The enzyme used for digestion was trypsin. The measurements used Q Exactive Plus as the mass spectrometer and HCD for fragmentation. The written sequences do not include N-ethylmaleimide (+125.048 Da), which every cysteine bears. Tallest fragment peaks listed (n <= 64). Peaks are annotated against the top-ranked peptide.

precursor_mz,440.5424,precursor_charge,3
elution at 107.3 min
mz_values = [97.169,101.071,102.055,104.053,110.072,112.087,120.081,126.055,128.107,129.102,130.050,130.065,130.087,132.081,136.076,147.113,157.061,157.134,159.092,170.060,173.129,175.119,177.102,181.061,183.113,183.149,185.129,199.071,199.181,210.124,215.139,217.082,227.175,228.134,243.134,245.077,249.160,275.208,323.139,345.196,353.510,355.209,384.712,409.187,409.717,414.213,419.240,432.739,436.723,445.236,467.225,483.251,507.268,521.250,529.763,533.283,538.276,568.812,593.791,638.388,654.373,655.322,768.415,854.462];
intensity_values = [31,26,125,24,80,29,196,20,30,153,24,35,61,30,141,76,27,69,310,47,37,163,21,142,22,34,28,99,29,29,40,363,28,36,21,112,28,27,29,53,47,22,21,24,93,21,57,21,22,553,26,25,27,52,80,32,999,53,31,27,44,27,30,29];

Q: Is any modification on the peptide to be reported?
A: No, there is none to report.

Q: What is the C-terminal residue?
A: R (arginine).

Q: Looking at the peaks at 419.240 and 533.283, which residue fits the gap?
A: For a gap of 114.043, the match is asparagine (N), with residue mass 114.043.

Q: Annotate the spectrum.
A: 175.119 y(1) +R, 419.240 y(3) +PF, 210.124 y(3)++, 533.283 y(4) +N, 345.196 y(5)++ +R, 409.717 y(6)++ +E, 445.236 y(7)++ +A, 538.276 y(8)++ +W, 245.077 b(2) +DE, 436.723 y(7)-NH3++, 529.763 y(8)-NH3++, 593.791 y(9)-H2O++, 217.082 a(2), 102.055 imm E, 112.087 imm R-NH3, 120.081 imm F, 159.092 imm W

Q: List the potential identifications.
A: DEWAERNPFR - 0.99

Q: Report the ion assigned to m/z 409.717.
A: The peak at m/z 409.717 comes from y(6)++, that is, the last 6 residues (ERNPFR), charge 2+.